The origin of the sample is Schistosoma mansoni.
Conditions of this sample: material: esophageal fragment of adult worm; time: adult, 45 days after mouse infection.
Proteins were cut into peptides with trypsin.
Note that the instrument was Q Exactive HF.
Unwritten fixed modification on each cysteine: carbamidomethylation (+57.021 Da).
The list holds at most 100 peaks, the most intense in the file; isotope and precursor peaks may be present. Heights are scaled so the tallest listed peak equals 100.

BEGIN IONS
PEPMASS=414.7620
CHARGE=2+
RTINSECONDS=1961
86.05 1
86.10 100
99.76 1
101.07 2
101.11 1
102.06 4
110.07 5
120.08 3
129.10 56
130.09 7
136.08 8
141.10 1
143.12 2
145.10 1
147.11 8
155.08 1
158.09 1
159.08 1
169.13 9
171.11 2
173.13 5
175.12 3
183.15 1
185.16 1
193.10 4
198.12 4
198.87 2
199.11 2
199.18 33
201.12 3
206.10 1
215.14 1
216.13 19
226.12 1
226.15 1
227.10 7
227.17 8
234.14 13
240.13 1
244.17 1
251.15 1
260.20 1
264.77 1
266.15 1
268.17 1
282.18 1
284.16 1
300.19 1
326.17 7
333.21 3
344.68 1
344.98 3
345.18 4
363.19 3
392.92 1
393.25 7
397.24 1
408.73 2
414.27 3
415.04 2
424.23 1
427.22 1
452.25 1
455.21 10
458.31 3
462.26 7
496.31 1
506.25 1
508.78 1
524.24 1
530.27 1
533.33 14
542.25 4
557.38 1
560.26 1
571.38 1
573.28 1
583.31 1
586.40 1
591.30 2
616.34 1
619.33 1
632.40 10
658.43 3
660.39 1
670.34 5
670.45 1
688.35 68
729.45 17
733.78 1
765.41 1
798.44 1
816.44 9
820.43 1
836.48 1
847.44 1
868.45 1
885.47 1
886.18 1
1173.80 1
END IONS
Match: VPVSIVSK (prob. 0.99)
Modified residues: none | Error: -2.7 ppm
Peak identities:
* 147.11 = y1+
* 234.14 = y2+
* 333.21 = y3+
* 533.33 = y5+
* 632.40 = y6+
* 729.45 = y7+
* 496.31 = b5+
* 129.10 = y1-H2O+
* 130.09 = y1-NH3+
* 216.13 = y2-H2O+
* 215.14 = y4-NH3++
* 169.13 = a2+
* 266.15 = int PVS-H2O
* 282.18 = int VSI-H2O
* 284.16 = int PVS
* 300.19 = int VSI
* 397.24 = int PVSI
* 86.10 = imm. L/I
* 101.11 = imm. K
Another precursor seems to contribute: ILLSKPEVESK/3 at m/z 414.91, with b2+ 227.17, y3+ 363.19, y4+ 462.26, y5+ 591.30, y6+ 688.35, y7+ 816.44